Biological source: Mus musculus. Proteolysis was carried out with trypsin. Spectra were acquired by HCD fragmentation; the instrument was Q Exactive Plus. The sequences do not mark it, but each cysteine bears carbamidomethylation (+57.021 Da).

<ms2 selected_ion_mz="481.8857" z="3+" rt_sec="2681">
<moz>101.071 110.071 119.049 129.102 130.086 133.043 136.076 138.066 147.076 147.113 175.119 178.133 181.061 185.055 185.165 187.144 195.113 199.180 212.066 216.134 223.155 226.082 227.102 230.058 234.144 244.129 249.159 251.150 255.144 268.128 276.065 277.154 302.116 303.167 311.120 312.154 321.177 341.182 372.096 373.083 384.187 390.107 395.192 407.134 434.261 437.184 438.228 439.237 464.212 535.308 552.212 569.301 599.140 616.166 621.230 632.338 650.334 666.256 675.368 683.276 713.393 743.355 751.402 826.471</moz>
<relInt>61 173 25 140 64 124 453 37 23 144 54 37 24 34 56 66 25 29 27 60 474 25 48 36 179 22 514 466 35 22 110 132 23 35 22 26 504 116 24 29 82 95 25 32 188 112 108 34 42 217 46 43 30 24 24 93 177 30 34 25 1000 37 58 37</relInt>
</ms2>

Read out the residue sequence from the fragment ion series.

Precursor m/z = 481.8857, charge = 3+, neutral mass = 1442.635 Da.

y-ion ladder, read starting at the C-terminus, from H2O plus a proton (19.018):
y1 147.113: +128.095 = K
y2 234.144: +87.031 = S
y3 321.177: +87.033 = S
y4 434.261: +113.084 = L/I
y5 535.308: +101.047 = T
y6 650.334: +115.026 = D
Beyond the last y ion, up to the whole peptide (MH+): 793.31 = residues not identified by this step

In the b series, reading runs from the N-terminus and begins at a proton (1.007):
b2 277.154: +276.147 = a gap consistent with L/I + Y
b3 437.184: +160.030 = C(+57.02)
b4 552.212: +115.028 = D
b5 666.256: +114.044 = N

The complement of y 650.334 lies 128.06 from b 666.256: Q

Together the steps give [276.147]CDNQDTLSSK, with each open stretch written as its mass. Mass does not tell L from I, so L stands for either.

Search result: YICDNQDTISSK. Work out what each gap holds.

- YI: calculated 276.147, observed 276.147
Total: 1442.635 Da calculated, 1442.635 Da from the precursor.

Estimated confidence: 99%
Assignments: a2 249.16, y3 321.18, immonium Y 136.08, y5 535.31, y4 434.26, y2 234.14, y6 650.33, y1 147.11, y1-H2O 129.10, b2 277.15, immonium C(cam) 133.04, b3 437.18, internal CD 276.07, internal CDN 390.11, y1-NH3 130.09, immonium Q 101.07, y2-H2O 216.13, b4 552.21, y3-H2O 303.17, b5 666.26